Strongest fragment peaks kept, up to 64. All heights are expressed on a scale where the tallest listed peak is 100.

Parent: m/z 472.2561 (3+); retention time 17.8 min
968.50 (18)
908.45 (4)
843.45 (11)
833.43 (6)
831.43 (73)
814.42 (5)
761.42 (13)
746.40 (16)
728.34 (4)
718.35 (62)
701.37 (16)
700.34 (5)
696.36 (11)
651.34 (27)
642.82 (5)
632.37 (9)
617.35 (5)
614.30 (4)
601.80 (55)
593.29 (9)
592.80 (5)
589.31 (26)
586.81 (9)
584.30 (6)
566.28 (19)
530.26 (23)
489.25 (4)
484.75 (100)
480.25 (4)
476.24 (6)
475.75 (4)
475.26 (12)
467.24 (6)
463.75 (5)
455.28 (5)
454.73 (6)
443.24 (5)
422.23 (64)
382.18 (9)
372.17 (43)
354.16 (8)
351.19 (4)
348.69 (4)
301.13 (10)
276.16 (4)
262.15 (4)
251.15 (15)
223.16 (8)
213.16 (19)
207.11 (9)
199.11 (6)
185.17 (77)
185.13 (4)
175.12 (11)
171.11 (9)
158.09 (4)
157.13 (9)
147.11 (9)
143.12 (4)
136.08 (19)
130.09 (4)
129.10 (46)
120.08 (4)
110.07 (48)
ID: LVAYHLENGGVSR
Confidence: 50%
Alternatives: LVAYHIENGGVSR (confidence 50%)
Fragment matches for the leading candidate:
110.07	imm H
136.08	imm Y
143.12	int. VA-CO
158.09	y1-NH3
171.11	int. VA
175.12	y1
185.17	a2
213.16	b2
223.16	int. HL-CO
251.15	int. HL
262.15	y2
301.13	int. YH
372.17	int. AYH
475.26	y5
475.75	y9-H2O++
476.24	y9-NH3++
484.75	y9++
566.28	y10++
589.31	y6
592.80	y11-H2O++
593.29	y11-NH3++
601.80	y11++
642.82	y12-NH3++
651.34	y12++
700.34	y7-H2O
718.35	y7
831.43	y8
968.50	y9

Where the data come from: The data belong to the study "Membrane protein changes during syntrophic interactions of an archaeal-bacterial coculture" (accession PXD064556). Organisms in this study: Nitratidesulfovibrio vulgaris str. Hildenborough and Methanococcus maripaludis S2. Sample conditions: material: whole cells; medium: CCMA medium, anaerobic, 37 °C; time: stationary phase. The protease used was trypsin. Note that the data were acquired on Orbitrap Exploris 480 with HCD fragmentation.